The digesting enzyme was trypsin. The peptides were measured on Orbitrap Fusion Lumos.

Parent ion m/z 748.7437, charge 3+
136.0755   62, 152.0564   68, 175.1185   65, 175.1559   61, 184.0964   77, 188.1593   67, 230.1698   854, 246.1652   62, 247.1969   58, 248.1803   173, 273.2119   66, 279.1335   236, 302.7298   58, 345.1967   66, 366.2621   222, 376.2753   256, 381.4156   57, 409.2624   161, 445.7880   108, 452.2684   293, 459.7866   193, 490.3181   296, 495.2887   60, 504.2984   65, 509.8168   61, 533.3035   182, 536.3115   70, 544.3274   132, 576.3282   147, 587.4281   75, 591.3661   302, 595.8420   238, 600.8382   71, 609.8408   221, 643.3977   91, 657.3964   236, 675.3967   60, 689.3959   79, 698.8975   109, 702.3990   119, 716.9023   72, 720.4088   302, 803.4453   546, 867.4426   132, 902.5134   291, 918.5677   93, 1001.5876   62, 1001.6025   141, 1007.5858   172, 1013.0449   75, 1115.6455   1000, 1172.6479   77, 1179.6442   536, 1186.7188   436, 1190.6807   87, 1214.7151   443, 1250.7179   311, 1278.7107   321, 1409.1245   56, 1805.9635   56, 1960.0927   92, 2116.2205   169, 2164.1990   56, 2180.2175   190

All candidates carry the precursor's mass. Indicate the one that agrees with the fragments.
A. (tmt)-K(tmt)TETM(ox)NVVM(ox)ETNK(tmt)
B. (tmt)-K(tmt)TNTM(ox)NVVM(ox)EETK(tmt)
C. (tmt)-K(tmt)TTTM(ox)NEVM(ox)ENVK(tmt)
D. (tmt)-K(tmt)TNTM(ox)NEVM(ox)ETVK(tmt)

Answer: A ((tmt)-K(tmt)TETM(ox)NVVM(ox)ETNK(tmt)). The number of matched b and y ions is 13 for A, 2 for B, 4 for C and 2 for D.

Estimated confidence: very high
Assigned peaks: 230.17 = whole tag, 376.28 = y1, 409.26 = b3^2, 459.79 = b4^2, 490.32 = y2, 533.30 = b5^2, 587.43 = b1, 591.37 = y3, 689.40 = b8^2, 702.40 = y4-18, 720.41 = y4, 803.45 = y5-64, 867.44 = y5, 902.51 = y6-64, 918.57 = b4, 1001.59 = y7-64, 1001.60 = b5-64, 1115.65 = b6-64, 1179.64 = b6, 1214.72 = b7-64, 1250.72 = a7, 1278.71 = b7